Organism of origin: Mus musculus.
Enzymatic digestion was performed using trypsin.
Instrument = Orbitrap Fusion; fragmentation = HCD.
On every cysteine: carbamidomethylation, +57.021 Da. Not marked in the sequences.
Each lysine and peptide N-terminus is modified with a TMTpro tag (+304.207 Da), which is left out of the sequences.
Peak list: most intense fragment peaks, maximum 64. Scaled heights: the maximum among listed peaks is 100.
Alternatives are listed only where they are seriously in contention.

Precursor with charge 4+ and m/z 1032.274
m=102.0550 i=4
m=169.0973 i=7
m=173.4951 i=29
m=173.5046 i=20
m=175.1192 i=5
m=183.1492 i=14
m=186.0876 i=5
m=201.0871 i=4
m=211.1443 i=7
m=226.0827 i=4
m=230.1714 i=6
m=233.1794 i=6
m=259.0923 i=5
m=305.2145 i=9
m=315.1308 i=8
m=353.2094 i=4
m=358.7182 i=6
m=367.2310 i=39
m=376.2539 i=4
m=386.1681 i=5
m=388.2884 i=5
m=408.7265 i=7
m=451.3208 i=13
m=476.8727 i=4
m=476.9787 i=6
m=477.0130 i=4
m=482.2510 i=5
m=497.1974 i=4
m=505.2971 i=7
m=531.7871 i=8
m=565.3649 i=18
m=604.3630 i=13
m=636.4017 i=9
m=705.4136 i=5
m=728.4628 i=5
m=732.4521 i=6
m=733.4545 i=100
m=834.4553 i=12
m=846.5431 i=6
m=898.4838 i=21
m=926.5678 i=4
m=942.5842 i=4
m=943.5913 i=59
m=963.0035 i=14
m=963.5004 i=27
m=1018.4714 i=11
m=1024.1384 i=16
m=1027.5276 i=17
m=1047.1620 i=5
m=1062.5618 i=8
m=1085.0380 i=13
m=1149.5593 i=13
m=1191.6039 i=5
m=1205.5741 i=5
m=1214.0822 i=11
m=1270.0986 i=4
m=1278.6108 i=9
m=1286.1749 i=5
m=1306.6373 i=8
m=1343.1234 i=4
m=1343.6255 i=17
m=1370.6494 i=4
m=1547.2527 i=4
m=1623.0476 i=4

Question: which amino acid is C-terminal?
K = lysine.

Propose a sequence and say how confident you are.
AEVTEEVEDGKEEDEEEEAENALPIPANK
P(correct): 0.99

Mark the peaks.
ion	m/z
imm. E	102.0550
internal-PA	169.0973
internal-LP-28	183.1492
internal-NA	186.0876
internal-EA	201.0871
internal-LP	211.1443
internal-EE	259.0923
tag ion	305.2145
internal-AEN	315.1308
y4-17^2	358.7182
y4^2	367.2310
b1	376.2539
internal-AENA	386.1681
y1	451.3208
b2	505.2971
y2	565.3649
b3	604.3630
y3	636.4017
b4	705.4136
y4	733.4545
b5	834.4553
y5	846.5431
b11^2	898.4838
y6-17	926.5678
y6	943.5913
b12^2	963.0035
b6	963.5004
b13^2	1027.5276
b7	1062.5618
b14^2	1085.0380
b15^2	1149.5593
b8	1191.6039
b16-17^2	1205.5741
b16^2	1214.0822
b17-17^2	1270.0986
b17^2	1278.6108
b9	1306.6373
b18^2	1343.1234